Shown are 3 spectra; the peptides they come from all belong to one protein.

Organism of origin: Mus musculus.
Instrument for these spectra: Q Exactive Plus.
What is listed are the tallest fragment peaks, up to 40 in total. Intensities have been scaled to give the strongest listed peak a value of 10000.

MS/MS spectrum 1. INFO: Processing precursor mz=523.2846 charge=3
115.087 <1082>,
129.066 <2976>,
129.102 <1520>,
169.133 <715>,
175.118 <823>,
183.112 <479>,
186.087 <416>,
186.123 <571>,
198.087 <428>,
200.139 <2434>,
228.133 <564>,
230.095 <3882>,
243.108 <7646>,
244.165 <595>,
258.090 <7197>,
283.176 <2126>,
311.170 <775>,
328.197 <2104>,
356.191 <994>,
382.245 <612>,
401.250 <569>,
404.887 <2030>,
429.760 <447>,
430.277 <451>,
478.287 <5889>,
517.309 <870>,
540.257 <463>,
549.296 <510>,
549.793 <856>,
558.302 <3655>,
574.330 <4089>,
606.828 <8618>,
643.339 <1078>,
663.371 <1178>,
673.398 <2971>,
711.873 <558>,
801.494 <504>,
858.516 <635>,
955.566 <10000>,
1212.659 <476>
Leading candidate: GANLPC(cam)PGKVGSAALR 99%
Interpreted peaks: b2 at 129.066, y1 at 175.118, internal AN at 186.087, internal GK at 186.123, internal NL-CO at 200.139, internal NL at 228.133, internal PC(cam)-CO at 230.095, b3 at 243.108, internal PC(cam) at 258.090, internal PGK at 283.176, y7-H2O(2+) at 328.197, b4 at 356.191, internal PGKV at 382.245, y8(2+) at 401.250, y9(2+) at 429.760, y4 at 430.277, y10(2+) at 478.287, y5 at 517.309, internal PC(cam)PGK at 540.257, y11-H2O(2+) at 549.296, y11-NH3(2+) at 549.793, y11(2+) at 558.302, y6 at 574.330, y12(2+) at 606.828, y13(2+) at 663.371, y7 at 673.398, y14-NH3(2+) at 711.873, y8 at 801.494, y9 at 858.516, y10 at 955.566, y12 at 1212.659

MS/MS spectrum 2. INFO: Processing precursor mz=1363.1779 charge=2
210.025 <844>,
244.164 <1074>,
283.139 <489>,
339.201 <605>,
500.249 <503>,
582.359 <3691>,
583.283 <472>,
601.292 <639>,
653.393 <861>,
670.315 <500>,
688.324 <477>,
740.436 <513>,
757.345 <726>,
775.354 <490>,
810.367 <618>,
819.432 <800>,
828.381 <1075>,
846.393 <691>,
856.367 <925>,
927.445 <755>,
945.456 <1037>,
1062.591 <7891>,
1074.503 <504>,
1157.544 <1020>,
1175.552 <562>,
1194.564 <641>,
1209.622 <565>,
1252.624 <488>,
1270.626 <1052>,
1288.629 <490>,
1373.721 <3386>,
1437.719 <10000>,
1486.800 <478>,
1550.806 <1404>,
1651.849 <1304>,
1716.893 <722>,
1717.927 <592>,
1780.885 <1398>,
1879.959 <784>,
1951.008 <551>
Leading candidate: AAASAQTSSAVETLPMM(ox)PPQSAPIQPK 90% / AAASAQTSSAVETLPM(ox)MPPQSAPIQPK 10%
Interpreted peaks for the leading candidate: y2 at 244.164, b4-H2O at 283.139, internal PIQ at 339.201, b6 at 500.249, y5 at 582.359, b7-H2O at 583.283, b7 at 601.292, y6 at 653.393, b8-H2O at 670.315, b8 at 688.324, y7 at 740.436, b9-H2O at 757.345, b9 at 775.354, b10-H2O at 828.381, b10 at 846.393, b11-H2O at 927.445, b11 at 945.456, y10 at 1062.591, b12 at 1074.503, b13-H2O at 1157.544, b13 at 1175.552, y11 at 1209.622, b14-H2O at 1270.626, b14 at 1288.629, y13-CH4SO at 1373.721, y13 at 1437.719, y14-CH4SO at 1486.800, y14 at 1550.806, y15 at 1651.849, y16-CH4SO at 1716.893, y16 at 1780.885, y17 at 1879.959, y18 at 1951.008

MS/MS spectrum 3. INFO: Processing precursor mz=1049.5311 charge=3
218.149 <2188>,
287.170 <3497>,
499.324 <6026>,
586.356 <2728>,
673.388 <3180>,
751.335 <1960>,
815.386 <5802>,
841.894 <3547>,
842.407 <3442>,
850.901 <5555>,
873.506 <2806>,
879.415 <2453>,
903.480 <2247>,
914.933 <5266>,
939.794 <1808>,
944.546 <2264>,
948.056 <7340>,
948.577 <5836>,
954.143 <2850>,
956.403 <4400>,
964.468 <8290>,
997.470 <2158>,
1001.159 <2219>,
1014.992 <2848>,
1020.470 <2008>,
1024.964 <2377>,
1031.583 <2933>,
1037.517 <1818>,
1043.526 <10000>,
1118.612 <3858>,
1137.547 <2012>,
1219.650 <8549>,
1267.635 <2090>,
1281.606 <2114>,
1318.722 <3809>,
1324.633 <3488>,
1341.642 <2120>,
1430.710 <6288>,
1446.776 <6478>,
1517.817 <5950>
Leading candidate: KGTPASATGASTSSHC(cam)KAGAVTSSASLSSPALAK 99%
Interpreted peaks: y2 at 218.149, b3 at 287.170, y5 at 499.324, y6 at 586.356, y7 at 673.388, b16(2+) at 751.335, b17(2+) at 815.386, b18-H2O(2+) at 841.894, b18-H2O(2+) isotope at 842.407, b18(2+) at 850.901, y9 at 873.506, b19(2+) at 879.415, y19(2+) at 903.480, b20(2+) at 914.933, y10 at 944.546, y31(3+) at 954.143, b21(2+) at 964.468, b22(2+) at 1014.992, y11 at 1031.583, precursor-H2O(3+) at 1043.526, y12 at 1118.612, b25(2+) at 1137.547, y13 at 1219.650, y27(2+) at 1267.635, y14 at 1318.722, b29(2+) at 1324.633, b15 at 1341.642, y31(2+) at 1430.710, y16 at 1446.776, y17 at 1517.817

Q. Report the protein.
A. Treacle protein (Tcof1, O08784).

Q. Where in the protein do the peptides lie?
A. GANLPCPGKVGSAALR (460-475), KGTPASATGASTSSHCKAGAVTSSASLSSPALAK (565-598), AAASAQTSSAVETLPMMPPQSAPIQPK (937-963).

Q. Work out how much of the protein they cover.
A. 77 of 1320 residues, which is 6%.